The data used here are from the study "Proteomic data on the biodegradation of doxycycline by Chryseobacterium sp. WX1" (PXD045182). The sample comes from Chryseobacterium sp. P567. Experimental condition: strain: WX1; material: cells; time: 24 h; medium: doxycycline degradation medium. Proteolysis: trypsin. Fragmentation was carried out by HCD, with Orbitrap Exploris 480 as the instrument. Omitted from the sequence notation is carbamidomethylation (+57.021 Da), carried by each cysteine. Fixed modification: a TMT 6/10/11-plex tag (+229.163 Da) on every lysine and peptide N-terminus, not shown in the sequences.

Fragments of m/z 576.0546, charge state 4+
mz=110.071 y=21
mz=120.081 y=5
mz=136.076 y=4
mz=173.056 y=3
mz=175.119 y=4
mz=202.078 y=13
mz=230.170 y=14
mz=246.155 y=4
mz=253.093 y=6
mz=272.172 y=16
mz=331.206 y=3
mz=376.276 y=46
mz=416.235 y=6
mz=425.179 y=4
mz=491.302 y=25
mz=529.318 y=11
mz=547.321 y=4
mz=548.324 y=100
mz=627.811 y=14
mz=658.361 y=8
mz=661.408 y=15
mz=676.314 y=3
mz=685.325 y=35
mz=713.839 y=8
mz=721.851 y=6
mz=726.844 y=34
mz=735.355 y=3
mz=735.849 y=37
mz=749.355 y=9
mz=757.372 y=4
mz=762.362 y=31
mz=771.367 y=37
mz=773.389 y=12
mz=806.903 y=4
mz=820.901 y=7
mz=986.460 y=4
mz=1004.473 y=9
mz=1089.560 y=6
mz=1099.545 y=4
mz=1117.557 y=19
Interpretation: EGIEN[Deamidated]GSSIHDTAVIGDK
Certainty: 99%
Runners-up: none close
Molecular formula: C92[13C]8H163N23[15N]2O36
Theoretical neutral mass: 2300.1902 Da
Error: -0.4 ppm
Cleavages seen: 14 of 17
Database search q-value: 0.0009
From protein: UDP-3-O-acylglucosamine N-acyltransferase (lpxD, A0A0N0ZV52)
Precursor neutral mass: 2300.189 Da
Peak assignments: imm(H) at 110.07 | internal-N[Deamidated]G at 173.06 | cleaved tag at 230.17 | y2++ at 246.16 | internal-HD at 253.09 | y4++ at 331.21 | y1 at 376.28 | b2 at 416.24 | internal-HDTA at 425.18 | y2 at 491.30 | b3 at 529.32 | y3 at 548.32 | b10++ at 627.81 | b4 at 658.36 | y4 at 661.41 | b11-H2O++ at 676.31 | b11++ at 685.33 | b12-H2O++ at 726.84 | b12++ at 735.85 | b13-H2O++ at 762.36 | b13++ at 771.37 | b5 at 773.39 | b14++ at 820.90 | b8-H2O at 986.46 | b8 at 1004.47 | a9 at 1089.56 | b9-H2O at 1099.55 | b9 at 1117.56